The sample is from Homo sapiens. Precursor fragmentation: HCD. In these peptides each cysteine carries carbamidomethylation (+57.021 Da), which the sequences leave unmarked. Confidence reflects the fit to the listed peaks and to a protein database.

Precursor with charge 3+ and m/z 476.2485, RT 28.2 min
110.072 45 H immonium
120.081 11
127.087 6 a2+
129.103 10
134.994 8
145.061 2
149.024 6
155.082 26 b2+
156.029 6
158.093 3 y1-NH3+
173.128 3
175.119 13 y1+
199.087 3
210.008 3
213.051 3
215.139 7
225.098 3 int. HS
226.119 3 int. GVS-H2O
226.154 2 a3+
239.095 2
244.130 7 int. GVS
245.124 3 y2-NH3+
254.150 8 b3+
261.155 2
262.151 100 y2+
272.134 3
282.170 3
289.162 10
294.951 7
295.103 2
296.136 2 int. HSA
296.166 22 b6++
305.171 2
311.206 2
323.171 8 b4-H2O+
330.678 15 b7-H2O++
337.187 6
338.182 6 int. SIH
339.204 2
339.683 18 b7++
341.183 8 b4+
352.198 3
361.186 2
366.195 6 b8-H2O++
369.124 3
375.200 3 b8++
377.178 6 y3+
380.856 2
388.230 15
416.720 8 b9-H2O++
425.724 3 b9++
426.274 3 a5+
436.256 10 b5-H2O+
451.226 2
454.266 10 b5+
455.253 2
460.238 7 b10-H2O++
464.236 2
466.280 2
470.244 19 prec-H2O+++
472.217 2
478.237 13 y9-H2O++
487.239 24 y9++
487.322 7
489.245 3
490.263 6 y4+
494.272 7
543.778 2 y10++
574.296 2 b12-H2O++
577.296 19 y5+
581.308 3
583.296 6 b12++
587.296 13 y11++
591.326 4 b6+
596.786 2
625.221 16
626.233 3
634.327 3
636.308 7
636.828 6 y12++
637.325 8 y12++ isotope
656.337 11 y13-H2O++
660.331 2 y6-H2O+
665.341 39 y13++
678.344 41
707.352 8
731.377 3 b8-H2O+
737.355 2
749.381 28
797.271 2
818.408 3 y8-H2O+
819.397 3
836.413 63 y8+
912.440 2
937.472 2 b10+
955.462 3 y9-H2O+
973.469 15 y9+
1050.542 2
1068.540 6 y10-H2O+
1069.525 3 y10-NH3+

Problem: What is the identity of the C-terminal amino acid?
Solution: That is arginine (R).

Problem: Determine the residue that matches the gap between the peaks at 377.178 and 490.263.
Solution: Gap of 113.085 observed, consistent with residue mass 113.084 for leucine or isoleucine (L/I).

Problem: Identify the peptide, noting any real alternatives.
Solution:
1. PGVSIHSATSLDSR (confidence 99%)

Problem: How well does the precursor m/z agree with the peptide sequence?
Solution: The theoretical value, m/z 476.2477, yields a relative error of +1.7 ppm.

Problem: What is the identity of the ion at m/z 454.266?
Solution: mz=454.266; ion=b5+; description=the first 5 residues (PGVSI), charge 1+